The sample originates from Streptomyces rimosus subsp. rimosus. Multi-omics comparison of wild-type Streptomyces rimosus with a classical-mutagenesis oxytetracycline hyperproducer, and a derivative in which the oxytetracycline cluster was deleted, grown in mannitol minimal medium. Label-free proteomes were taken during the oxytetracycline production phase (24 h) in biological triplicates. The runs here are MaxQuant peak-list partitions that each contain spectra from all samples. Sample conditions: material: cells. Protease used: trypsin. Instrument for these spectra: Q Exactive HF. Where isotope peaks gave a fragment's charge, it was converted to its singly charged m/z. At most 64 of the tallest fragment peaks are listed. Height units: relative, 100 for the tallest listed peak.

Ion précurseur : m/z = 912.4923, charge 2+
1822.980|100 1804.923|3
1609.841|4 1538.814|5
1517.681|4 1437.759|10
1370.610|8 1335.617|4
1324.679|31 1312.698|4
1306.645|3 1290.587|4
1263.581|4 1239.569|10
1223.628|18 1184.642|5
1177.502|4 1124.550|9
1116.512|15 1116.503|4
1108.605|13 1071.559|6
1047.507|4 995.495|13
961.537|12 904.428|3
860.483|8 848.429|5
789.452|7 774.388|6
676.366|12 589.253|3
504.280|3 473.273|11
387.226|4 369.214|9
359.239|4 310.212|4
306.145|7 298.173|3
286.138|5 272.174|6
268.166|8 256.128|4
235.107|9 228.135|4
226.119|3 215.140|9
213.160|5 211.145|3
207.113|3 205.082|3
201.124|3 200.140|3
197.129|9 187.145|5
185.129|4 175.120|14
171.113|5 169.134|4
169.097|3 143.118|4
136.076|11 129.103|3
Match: ITATLTDFTALGELTTR
Confidence in the match: very high, 99%
Modifications: none
Chemical formula: C80H134N20O28
Calculated monoisotopic mass: 1822.9676 Da
Error: +1.3 ppm
Matched intensity: 37%
Bonds covered: 11 of 16
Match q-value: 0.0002
Protein's organism: Streptomyces rimosus
Annotation:
1822.980|100[none] 1804.923|3[none]
1609.841|4[y15] 1538.814|5[y14]
1517.681|4[none] 1437.759|10[y13]
1370.610|8[none] 1335.617|4[none]
1324.679|31[y12] 1312.698|4[none]
1306.645|3[none] 1290.587|4[none]
1263.581|4[none] 1239.569|10[none]
1223.628|18[y11] 1184.642|5[none]
1177.502|4[none] 1124.550|9[none]
1116.512|15[none] 1116.503|4[none]
1108.605|13[y10] 1071.559|6[none]
1047.507|4[none] 995.495|13[none]
961.537|12[y9] 904.428|3[none]
860.483|8[y8] 848.429|5[none]
789.452|7[y7] 774.388|6[none]
676.366|12[y6] 589.253|3[none]
504.280|3[none] 473.273|11[y4-NH3]
387.226|4[b4] 369.214|9[b4-H2O]
359.239|4[none] 310.212|4[none]
306.145|7[none] 298.173|3[none]
286.138|5[none] 272.174|6[none]
268.166|8[b3-H2O] 256.128|4[none]
235.107|9[none] 228.135|4[none]
226.119|3[none] 215.140|9[b2]
213.160|5[none] 211.145|3[none]
207.113|3[none] 205.082|3[none]
201.124|3[none] 200.140|3[none]
197.129|9[b2-H2O] 187.145|5[a2]
185.129|4[none] 175.120|14[y1]
171.113|5[none] 169.134|4[none]
169.097|3[none] 143.118|4[none]
136.076|11[none] 129.103|3[none]